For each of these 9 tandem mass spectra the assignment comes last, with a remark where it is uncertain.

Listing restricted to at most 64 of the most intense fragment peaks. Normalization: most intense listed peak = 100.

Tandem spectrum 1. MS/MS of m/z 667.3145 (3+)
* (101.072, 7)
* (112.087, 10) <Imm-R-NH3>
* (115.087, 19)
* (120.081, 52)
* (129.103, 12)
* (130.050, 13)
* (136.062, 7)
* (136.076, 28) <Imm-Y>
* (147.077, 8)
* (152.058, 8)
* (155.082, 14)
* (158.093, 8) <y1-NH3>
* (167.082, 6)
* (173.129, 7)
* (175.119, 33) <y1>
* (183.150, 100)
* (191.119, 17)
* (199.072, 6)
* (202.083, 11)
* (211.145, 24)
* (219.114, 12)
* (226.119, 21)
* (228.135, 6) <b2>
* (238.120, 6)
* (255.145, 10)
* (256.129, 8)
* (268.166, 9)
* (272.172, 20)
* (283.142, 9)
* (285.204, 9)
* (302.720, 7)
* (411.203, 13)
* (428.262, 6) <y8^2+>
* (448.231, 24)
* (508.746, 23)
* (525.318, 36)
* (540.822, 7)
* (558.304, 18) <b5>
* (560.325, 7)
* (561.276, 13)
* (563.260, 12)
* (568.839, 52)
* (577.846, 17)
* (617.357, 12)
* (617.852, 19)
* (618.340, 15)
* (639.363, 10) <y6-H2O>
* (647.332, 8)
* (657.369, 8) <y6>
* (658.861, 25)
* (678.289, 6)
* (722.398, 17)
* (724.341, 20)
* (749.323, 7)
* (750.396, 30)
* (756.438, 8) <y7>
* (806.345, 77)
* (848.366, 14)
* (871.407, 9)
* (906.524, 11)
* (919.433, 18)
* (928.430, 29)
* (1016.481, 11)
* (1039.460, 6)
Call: NLSRSN[Deamidated]GDY[Phospho]GVVVPTANR
How sure: 0.65
Other candidates: NLSRSNGDY[Phospho]GVVVPTANR picked at isotope +1 (confidence 0.05)
Deamidation and a 13C precursor both add about 1 Da.

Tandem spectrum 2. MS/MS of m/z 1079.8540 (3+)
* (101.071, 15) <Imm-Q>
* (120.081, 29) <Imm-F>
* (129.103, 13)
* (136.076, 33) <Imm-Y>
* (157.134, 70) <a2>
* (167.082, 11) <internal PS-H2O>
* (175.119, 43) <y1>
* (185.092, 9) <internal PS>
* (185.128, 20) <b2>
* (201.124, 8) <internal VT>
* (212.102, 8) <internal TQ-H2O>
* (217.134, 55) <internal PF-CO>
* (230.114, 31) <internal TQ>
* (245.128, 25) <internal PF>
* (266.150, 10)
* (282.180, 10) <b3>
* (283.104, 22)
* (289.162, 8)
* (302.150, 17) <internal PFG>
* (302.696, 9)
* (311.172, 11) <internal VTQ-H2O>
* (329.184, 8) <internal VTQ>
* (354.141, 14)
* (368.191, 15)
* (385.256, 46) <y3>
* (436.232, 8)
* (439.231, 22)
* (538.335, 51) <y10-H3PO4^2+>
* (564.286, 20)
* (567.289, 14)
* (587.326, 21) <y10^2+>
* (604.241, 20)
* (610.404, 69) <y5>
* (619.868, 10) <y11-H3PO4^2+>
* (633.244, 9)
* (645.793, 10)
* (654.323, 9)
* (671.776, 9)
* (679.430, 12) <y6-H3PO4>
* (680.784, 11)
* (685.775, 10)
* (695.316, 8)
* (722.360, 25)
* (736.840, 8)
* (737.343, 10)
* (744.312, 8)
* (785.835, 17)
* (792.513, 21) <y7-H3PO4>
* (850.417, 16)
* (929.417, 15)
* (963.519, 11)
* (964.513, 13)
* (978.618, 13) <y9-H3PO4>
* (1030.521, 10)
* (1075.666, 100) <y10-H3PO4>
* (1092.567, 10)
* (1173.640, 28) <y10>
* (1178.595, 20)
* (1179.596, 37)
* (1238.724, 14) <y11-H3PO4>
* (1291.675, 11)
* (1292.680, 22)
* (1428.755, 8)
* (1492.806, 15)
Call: ALPFGSEDARS[Phospho]PTYVTQYPSVLS[Phospho]PKPLR picked at isotope +1
How sure: 0.40
Other candidates: ALPFGS[Phospho]EDARSPTYVTQYPSVLS[Phospho]PKPLR picked at isotope +1 (confidence 0.30); ALPFGSEDARSPTYVT[Phospho]QYPSVLS[Phospho]PKPLR picked at isotope +1 (confidence 0.10); ALPFGSEDARSPT[Phospho]YVTQYPSVLS[Phospho]PKPLR picked at isotope +1 (confidence 0.05)
Same sequence; the site is what is uncertain.

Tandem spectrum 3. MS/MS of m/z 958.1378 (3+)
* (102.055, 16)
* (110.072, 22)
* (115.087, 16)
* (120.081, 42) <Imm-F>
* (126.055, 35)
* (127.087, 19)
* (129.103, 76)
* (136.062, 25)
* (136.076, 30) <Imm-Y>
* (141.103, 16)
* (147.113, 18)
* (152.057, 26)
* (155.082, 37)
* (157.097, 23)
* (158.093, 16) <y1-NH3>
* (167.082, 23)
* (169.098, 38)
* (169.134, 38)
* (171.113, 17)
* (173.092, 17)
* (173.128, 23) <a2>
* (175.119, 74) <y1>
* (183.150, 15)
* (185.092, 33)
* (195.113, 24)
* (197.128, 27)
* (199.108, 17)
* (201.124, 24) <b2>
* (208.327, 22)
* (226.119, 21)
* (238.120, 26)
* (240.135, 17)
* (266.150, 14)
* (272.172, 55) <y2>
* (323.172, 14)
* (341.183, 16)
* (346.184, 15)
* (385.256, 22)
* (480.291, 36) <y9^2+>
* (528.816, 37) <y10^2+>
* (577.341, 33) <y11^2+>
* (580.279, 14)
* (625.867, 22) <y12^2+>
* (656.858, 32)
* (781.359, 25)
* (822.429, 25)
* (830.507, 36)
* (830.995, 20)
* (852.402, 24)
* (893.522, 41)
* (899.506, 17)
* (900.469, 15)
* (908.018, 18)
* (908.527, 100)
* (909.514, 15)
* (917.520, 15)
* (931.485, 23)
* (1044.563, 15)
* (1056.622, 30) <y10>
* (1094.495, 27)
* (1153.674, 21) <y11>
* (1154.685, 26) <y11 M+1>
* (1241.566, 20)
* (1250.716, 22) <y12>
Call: TVS[Phospho]DGRPSFTYTAASPPPPPISPVPPR picked at isotope +1
How sure: 0.40
Other candidates: TVSDGRPS[Phospho]FTYTAASPPPPPISPVPPR picked at isotope +1 (confidence 0.10); TVSDGRPSFTY[Phospho]TAASPPPPPISPVPPR picked at isotope +1 (confidence 0.10); TVSDGRPSFT[Phospho]YTAASPPPPPISPVPPR picked at isotope +1 (confidence 0.05)
Same sequence; the site is what is uncertain.

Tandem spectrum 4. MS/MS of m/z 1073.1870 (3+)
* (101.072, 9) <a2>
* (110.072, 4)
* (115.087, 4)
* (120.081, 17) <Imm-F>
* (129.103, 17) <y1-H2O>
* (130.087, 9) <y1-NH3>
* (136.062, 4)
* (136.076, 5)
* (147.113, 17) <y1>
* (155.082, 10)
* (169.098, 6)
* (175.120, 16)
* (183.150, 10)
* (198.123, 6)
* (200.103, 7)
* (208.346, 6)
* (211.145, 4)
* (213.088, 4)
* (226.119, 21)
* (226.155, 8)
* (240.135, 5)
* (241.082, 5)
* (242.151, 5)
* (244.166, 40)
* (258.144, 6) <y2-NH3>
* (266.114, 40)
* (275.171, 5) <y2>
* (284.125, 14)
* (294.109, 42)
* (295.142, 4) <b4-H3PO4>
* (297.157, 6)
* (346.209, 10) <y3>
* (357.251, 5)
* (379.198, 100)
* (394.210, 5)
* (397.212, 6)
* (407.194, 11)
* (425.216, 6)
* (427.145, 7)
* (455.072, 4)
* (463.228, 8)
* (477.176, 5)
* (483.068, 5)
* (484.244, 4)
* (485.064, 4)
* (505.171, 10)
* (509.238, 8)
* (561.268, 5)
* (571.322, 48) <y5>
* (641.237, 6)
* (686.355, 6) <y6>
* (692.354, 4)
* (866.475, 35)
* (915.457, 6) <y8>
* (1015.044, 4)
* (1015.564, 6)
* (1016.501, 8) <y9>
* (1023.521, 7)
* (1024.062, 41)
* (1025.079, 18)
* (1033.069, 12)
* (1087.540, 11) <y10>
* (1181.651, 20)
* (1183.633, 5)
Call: GAS[Phospho]PIPGAPADLSAGSFLQAQLATTQDPQAQK picked at isotope +1
How sure: 0.25
Other candidates: GASPIPGAPADLS[Phospho]AGSFLQAQLATTQDPQAQK picked at isotope +1 (confidence 0.25); GASPIPGAPADLSAGS[Phospho]FLQAQLATTQDPQAQK picked at isotope +1 (confidence 0.15); GASPIPGAPADLS[Phospho]AGSFLQ[Deamidated]AQLATTQDPQAQK (confidence 0.10)

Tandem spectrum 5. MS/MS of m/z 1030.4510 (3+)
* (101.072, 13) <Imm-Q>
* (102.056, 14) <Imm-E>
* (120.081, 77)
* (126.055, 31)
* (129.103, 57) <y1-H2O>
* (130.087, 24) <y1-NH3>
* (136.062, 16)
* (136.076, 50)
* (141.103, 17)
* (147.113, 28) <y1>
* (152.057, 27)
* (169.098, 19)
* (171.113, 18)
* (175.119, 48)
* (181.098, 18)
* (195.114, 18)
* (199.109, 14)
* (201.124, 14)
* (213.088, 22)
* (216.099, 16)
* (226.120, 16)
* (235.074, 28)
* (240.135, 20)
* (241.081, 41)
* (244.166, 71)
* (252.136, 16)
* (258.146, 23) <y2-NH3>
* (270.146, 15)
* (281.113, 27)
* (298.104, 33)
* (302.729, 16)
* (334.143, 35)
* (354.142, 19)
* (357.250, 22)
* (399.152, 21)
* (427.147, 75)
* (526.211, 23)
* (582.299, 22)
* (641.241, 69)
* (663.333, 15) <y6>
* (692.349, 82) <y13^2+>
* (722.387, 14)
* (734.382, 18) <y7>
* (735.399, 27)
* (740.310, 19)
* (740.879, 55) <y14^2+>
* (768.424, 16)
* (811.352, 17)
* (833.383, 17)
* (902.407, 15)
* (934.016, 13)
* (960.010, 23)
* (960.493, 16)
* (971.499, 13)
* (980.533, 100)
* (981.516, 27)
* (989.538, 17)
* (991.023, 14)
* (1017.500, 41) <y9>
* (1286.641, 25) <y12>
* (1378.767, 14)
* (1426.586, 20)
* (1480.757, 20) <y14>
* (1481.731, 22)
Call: S[Phospho]GSGT[Phospho]PDTTSDASVLAPPPTAPWAGTETQK picked at isotope +2
How sure: 0.10
Other candidates: SGSGT[Phospho]PDTTSDAS[Phospho]VLAPPPTAPWAGTETQK picked at isotope +2 (confidence 0.10); SGSGT[Phospho]PDTTS[Phospho]DASVLAPPPTAPWAGTETQK picked at isotope +2 (confidence 0.05); SGS[Phospho]GT[Phospho]PDTTSDASVLAPPPTAPWAGTETQK picked at isotope +2 (confidence 0.05)
Same sequence; the site is what is uncertain.

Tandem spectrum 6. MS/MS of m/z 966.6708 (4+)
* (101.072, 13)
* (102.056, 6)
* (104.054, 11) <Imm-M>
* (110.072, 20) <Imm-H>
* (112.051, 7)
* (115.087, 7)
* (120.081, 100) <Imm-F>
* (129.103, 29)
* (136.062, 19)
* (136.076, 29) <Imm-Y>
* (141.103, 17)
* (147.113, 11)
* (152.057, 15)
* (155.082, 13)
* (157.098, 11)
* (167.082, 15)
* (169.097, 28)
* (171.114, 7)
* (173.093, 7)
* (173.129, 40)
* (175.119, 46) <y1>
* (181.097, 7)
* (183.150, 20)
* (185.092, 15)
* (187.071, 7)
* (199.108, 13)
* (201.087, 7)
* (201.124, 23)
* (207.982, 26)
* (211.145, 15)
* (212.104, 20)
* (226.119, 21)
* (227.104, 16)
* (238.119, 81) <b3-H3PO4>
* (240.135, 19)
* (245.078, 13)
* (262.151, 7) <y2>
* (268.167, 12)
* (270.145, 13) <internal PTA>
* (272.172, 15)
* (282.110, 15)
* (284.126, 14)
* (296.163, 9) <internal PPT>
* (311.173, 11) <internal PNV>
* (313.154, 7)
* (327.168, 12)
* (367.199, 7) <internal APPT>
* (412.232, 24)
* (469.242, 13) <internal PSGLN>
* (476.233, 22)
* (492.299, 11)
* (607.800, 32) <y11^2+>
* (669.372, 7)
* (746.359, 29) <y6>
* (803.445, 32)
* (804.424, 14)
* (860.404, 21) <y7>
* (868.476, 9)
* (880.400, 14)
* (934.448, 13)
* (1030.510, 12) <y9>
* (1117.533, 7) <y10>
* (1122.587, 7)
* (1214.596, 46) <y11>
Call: S[Phospho]APPTAMSSPNVS[Phospho]PPHSYSPYNFAPSGLNPYSHSR picked at isotope +2
How sure: 0.10
Other candidates: S[Phospho]APPTAMSSPNVSPPHSYS[Phospho]PYNFAPSGLNPYSHSR picked at isotope +2 (confidence 0.10); S[Phospho]APPTAMSS[Phospho]PNVSPPHSYSPYNFAPSGLNPYSHSR picked at isotope +2 (confidence 0.10)
Same sequence; the site is what is uncertain.

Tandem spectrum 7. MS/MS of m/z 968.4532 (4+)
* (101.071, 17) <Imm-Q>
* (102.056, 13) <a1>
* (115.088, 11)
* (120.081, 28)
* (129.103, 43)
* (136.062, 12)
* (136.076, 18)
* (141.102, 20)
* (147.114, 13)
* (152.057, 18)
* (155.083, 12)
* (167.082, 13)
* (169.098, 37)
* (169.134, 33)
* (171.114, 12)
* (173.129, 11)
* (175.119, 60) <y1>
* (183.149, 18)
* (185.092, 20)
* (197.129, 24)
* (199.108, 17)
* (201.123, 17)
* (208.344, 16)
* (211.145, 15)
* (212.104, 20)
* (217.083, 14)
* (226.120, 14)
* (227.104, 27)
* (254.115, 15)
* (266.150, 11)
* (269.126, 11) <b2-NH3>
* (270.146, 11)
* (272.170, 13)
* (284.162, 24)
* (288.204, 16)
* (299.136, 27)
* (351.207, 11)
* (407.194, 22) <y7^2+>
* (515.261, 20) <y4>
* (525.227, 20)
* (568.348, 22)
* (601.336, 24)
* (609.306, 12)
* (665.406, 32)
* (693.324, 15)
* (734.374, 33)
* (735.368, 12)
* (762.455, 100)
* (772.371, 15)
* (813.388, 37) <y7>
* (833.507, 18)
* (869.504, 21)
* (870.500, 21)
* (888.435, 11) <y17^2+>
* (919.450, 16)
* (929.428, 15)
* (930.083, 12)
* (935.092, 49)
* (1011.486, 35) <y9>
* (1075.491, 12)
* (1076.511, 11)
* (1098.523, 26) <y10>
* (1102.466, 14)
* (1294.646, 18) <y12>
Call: ERPIS[Phospho]EMTVSEISGSSIPNSPEPAPVSPTPSNPQDR picked at isotope +1
How sure: 0.30
Other candidates: ERPISEMT[Phospho]VSEISGSSIPNSPEPAPVSPTPSNPQDR picked at isotope +1 (confidence 0.10); ERPISEMTVS[Phospho]EISGSSIPNSPEPAPVSPTPSNPQDR picked at isotope +1 (confidence 0.10)
Same sequence; the site is what is uncertain.

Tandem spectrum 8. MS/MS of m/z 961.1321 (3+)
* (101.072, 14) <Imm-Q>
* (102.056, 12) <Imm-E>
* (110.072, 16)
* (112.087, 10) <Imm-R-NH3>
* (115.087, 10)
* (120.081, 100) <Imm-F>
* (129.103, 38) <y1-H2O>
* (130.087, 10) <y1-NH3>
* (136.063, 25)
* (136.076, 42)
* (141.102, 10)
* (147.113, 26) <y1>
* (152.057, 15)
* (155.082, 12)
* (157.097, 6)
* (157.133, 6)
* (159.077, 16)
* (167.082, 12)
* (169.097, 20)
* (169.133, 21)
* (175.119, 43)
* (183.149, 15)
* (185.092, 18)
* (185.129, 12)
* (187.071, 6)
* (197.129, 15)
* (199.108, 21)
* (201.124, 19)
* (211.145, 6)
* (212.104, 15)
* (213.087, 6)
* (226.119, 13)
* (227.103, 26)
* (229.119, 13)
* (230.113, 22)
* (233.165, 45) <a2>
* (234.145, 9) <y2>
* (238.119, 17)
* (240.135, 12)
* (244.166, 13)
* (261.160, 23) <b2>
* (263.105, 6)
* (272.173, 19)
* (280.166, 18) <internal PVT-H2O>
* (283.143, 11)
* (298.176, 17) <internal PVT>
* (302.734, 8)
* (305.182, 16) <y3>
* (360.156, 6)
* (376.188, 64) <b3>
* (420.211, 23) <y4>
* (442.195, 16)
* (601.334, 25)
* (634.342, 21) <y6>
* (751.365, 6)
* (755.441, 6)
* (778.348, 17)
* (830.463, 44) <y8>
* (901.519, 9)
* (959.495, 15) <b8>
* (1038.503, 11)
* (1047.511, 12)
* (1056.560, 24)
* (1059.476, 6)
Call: IFDLADQRPATS[Phospho]PSGTSPEPVTIDASK picked at isotope +1
How sure: 0.40
Other candidates: IFDLADQRPATSPSGTS[Phospho]PEPVTIDASK picked at isotope +1 (confidence 0.30); IFDLADQRPATSPS[Phospho]GTSPEPVTIDASK picked at isotope +1 (confidence 0.05); IFDLADQRPAT[Phospho]SPSGTSPEPVTIDASK picked at isotope +1 (confidence 0.05)
Same sequence; the site is what is uncertain.

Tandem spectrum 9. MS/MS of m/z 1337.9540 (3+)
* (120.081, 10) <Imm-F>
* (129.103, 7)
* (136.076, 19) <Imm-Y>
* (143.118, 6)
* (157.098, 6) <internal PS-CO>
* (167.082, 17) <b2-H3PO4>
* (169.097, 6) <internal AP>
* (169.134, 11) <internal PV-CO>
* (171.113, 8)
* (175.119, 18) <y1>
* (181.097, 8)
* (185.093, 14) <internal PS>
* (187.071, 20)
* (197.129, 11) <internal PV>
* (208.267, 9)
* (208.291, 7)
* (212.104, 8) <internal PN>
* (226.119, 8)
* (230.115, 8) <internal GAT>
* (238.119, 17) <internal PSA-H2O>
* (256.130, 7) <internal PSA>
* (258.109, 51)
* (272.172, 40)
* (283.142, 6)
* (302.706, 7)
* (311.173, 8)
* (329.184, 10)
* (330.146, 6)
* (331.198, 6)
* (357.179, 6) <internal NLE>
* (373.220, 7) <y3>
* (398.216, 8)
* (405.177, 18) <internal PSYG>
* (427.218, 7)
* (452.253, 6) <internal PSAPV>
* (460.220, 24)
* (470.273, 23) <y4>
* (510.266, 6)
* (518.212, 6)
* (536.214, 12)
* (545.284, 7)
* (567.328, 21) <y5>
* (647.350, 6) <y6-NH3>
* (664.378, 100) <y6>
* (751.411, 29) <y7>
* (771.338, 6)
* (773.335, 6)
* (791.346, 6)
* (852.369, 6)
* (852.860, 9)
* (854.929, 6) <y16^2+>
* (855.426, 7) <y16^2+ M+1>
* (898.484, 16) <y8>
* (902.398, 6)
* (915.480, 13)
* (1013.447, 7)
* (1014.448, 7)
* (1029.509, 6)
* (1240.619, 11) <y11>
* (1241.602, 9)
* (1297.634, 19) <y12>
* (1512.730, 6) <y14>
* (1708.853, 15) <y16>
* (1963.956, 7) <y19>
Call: S[Phospho]PSVNNLETFGATIPSYGMPSAPVTNGPNMFSPPPPTR picked at isotope +2
How sure: 0.45
Other candidates: SPS[Phospho]VNNLETFGATIPSYGMPSAPVTNGPNMFSPPPPTR picked at isotope +2 (confidence 0.20); SPSVNNLET[Phospho]FGATIPSYGMPSAPVTNGPNMFSPPPPTR picked at isotope +2 (confidence 0.10); SPS[Phospho]VNN[Deamidated]LETFGATIPSYGMPSAPVTNGPNMFSPPPPTR picked at isotope +1 (confidence 0.05)

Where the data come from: The sample comes from Neurospora crassa. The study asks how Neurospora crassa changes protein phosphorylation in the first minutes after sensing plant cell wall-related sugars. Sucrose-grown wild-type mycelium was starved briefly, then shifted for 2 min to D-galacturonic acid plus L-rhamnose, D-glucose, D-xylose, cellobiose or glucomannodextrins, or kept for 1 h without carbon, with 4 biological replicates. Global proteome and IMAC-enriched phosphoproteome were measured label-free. enzyme=trypsin. The mass spectrometer used for acquisition was Q Exactive.